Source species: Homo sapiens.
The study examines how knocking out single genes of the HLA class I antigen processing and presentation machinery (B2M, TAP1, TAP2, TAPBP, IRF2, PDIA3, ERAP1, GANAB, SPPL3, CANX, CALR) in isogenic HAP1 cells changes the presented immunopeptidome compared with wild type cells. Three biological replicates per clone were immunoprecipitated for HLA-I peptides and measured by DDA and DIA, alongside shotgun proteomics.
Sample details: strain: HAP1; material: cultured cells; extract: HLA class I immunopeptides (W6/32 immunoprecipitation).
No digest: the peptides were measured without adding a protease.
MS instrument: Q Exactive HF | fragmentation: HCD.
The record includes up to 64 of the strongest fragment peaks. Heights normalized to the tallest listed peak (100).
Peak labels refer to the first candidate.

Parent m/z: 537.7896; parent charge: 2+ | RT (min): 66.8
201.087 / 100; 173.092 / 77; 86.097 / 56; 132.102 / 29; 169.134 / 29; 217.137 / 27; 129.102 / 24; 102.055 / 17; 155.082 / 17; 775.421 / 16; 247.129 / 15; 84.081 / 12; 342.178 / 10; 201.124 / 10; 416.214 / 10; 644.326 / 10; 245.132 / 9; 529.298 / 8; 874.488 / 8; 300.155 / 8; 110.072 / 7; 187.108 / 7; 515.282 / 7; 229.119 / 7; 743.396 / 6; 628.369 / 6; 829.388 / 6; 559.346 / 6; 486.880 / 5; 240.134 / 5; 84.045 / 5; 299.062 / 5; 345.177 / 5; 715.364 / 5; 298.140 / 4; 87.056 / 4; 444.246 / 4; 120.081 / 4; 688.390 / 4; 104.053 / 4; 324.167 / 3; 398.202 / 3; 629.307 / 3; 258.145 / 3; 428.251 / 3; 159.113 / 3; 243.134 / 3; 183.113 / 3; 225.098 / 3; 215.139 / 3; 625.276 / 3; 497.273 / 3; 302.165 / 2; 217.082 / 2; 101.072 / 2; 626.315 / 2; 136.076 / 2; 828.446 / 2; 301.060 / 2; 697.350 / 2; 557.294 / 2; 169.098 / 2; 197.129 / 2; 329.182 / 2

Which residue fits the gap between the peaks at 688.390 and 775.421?
Observed difference: 87.031. Matching residue: serine (S). Residue mass: 87.032.

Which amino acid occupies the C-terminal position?
Residue: leucine or isoleucine (L/I).

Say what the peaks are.
132.102 y1; 247.129 y2; 559.346 y5; 688.390 y6; 775.421 y7; 874.488 y8; 201.087 b2; 300.155 b3; 644.326 b6; 715.364 b7; 828.446 b8; 229.119 y2-H2O; 626.315 b6-H2O; 697.350 b7-H2O; 173.092 a2; 159.113 int VS-CO; 169.098 int VS-H2O; 187.108 int VS; 217.082 int SE; 240.134 int EK-H2O; 258.145 int EK; 329.182 int EKA; 345.177 int SEK; 416.214 int SEKA; 428.251 int KALD; 444.246 int VSEK; 84.045 imm(E-H2O); 84.081 imm(K-NH3); 86.097 imm(L/I); 102.055 imm(E)

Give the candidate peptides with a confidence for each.
AEVSEKALDL
Confidence in the match: 99%